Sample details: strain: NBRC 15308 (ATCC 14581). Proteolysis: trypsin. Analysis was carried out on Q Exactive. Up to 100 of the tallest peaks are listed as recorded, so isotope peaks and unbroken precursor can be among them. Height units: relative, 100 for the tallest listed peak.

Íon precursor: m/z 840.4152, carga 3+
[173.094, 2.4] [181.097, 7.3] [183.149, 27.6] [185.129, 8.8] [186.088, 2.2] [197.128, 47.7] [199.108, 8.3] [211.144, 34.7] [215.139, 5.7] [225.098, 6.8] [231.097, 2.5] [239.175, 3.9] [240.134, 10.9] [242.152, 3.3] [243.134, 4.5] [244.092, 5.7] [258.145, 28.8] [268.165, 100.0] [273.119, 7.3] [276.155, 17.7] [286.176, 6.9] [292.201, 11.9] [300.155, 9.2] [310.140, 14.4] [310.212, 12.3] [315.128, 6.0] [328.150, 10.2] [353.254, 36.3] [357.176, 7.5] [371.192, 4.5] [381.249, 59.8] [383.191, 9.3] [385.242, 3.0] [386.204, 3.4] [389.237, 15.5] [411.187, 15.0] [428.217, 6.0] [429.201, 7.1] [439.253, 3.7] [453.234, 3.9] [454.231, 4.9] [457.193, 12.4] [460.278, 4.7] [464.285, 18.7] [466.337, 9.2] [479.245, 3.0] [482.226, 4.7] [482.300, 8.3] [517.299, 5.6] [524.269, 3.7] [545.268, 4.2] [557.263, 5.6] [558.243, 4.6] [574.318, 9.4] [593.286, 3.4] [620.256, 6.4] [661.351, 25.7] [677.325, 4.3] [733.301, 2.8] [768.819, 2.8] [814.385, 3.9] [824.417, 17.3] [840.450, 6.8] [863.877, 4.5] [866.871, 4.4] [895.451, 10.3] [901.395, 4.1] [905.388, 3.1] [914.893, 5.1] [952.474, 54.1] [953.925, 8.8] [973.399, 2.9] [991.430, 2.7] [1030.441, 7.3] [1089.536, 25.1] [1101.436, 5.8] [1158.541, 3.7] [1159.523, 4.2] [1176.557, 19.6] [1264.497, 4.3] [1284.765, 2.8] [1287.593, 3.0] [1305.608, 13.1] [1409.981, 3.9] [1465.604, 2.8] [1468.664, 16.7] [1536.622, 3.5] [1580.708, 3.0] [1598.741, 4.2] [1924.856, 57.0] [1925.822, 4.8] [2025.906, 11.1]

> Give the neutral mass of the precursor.
Applying (m/z − 1.00728) × 3 yields 2518.224 Da.

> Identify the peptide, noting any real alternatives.
LPVALTPTEEYESHGAYSGGAIEK
Conf.: 0.99

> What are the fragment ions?
276.155 = y2 | 389.237 = y3 | 460.278 = y4 | 517.299 = y5 | 574.318 = y6 | 661.351 = y7 | 824.417 = y8 | 895.451 = y9 | 952.474 = y10 | 1089.536 = y11 | 545.268 = y11²⁺ | 1176.557 = y12 | 1305.608 = y13 | 1468.664 = y14 | 863.877 = y16²⁺ | 1924.856 = y18 | 2025.906 = y19 | 211.144 = b2 | 310.212 = b3 | 381.249 = b4 | 258.145 = y2-H2O | 1158.541 = y12-H2O | 1159.523 = y12-NH3 | 1287.593 = y13-H2O | 905.388 = y17-H2O²⁺ | 953.925 = y18-H2O²⁺ | 292.201 = b3-H2O | 183.149 = a2 | 353.254 = a4 | 181.097 = internal-TP-H2O | 185.129 = internal-AL | 186.088 = internal-GGA | 197.128 = internal-PV | 199.108 = internal-TP | 215.139 = internal-LT | 225.098 = internal-SH | 231.097 = internal-TE | 242.152 = internal-GAI | 243.134 = internal-IE | 268.165 = internal-PVA | 273.119 = internal-SGGA | 286.176 = internal-ALT | 300.155 = internal-TPT | 310.140 = internal-PTE-H2O | 328.150 = internal-PTE | 371.192 = internal-GAIE | 385.242 = internal-VALT | 429.201 = internal-TPTE | 457.193 = internal-PTEE | 482.300 = internal-PVALT | 620.256 = internal-PTEEY

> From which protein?
Sucrose-6-phosphate hydrolase (BG04_775, A0A0B6AKM6), residues 87 to 110.

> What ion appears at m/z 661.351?
The peak at m/z 661.351 is the ion y7, which here means the last 7 residues (SGGAIEK), charge 1+.